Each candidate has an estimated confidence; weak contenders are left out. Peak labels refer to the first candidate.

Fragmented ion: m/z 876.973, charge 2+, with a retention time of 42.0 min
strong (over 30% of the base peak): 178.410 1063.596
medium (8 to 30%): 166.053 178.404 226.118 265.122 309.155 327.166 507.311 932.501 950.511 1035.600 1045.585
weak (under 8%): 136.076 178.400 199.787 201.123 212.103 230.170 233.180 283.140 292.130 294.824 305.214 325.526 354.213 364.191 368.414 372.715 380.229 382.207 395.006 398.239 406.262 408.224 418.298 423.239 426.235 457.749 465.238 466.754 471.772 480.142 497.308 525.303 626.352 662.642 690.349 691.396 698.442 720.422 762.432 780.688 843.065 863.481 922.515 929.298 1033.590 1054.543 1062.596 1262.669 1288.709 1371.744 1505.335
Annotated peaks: 166.053 -> y1, 201.123 -> y2-CH4SO, 265.122 -> y2, 305.214 -> intact tag, 309.155 -> int(PQT-H2O), 327.166 -> int(PQT), 364.191 -> y3, 406.262 -> b1, 426.235 -> int(SLPQ), 465.238 -> y4, 507.311 -> b2, 525.303 -> int(PQTVV), 626.352 -> y6-CH4SO, 690.349 -> y6, 691.396 -> b4, 762.432 -> b5, 863.481 -> b6, 922.515 -> a7, 932.501 -> b7-H2O, 950.511 -> b7, 1035.600 -> a8, 1045.585 -> b8-H2O, 1063.596 -> b8, 1288.709 -> b10, 1371.744 -> b11-H2O
Proposed sequence: [TMTpro]-TTPSATSLPQTVVM[Oxidation]
Certainty: firm, 99%
Modified residues: a TMTpro tag on the N-terminus and oxidation on M14
Elemental formula: C69[13C]7H130N16[15N]2O26S
Calculated mass: 1751.9300 Da
Explained intensity: 52%
Backbone bonds with an ion: 11 of 13
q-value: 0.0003
From protein: Cyclic AMP-dependent transcription factor ATF-1 (ATF1, P18846)
Location: 183-196
Organism: Homo sapiens
Cleavage: one end was not made by the enzyme
Order taken from the database: P3-S4, P9-Q10

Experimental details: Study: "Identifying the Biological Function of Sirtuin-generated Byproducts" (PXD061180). The biological source of the sample is Homo sapiens. Recorded for this sample: strain: HCT116; material: cell lysate; extract: soluble fraction after 48-58 °C heat gradient; multiplexed treatments: water control, O-acetyl-ADP-ribose, ADP-ribose, nicotinamide, NAD, AMP (1 mM each). The protease used was trypsin. Fragmentation: HCD; instrument: Orbitrap Fusion Lumos.